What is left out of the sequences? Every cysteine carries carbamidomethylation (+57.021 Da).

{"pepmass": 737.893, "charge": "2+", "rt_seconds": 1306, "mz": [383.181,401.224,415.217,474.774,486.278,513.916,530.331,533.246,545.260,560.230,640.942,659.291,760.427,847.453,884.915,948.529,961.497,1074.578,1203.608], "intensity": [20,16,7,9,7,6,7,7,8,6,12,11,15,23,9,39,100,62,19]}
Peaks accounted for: 415.217 internal ATEI | 530.331 y5 | 760.427 y7 | 847.453 y8 | 961.497 y9 | 1074.578 y10
Peptide: VATEINSTEQVVGK
Chance of being right: 90%
Modified residues: none
Calculated mass: 1473.7675 Da
Explained intensity: 56%
Bond coverage: 5 of 13
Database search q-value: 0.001
Observed mass: 1473.771 Da
Specificity: one end was not made by the enzyme

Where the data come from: Sample: Arabidopsis thaliana. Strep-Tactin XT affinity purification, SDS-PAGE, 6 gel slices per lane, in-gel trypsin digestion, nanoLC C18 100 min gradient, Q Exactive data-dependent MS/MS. Conditions of this sample: material: rosette leaf, StrepTactin affinity eluate. Proteolysis was carried out with trypsin. Spectra from Q Exactive.